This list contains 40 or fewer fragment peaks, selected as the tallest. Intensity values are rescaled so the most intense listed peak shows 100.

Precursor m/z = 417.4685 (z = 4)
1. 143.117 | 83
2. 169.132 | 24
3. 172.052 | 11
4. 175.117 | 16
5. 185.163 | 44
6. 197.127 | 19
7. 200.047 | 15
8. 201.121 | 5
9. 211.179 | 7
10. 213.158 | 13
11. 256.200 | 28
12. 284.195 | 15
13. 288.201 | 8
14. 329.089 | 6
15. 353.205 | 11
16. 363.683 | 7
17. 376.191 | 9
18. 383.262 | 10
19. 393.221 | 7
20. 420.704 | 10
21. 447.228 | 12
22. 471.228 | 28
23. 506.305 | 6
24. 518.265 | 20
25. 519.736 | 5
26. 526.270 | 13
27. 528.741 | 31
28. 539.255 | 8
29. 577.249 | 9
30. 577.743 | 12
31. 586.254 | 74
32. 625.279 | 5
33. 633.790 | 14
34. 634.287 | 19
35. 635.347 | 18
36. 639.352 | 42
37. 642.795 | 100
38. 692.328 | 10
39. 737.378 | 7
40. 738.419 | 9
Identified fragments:
y1 +R 175.117
y5^2 363.683
y6^2 +N 420.704
y7^2 +T 471.228
y8^2 +D 528.741
y9^2 +D 586.254
y10^2 +L 642.795
y11^2 +V 692.328
b2 +[Carbamidomethyl]-IL 284.195
b3 +V 383.262
y8-H2O^2 519.736
y9-H2O^2 577.249
y9-NH3^2 577.743
y10-H2O^2 633.790
y10-NH3^2 634.287
a1 143.117
a2 256.200
int LV-CO 185.163
int LV 213.158
Match: [Carbamidomethyl]-ILVLDDTNHERER (0.65); else none of these (0.35)
Observed mass: 1665.845 Da

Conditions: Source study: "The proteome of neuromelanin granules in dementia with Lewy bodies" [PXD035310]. Source species: Homo sapiens. Enzyme: trypsin. Fragmentation: HCD; instrument: Orbitrap Fusion Lumos.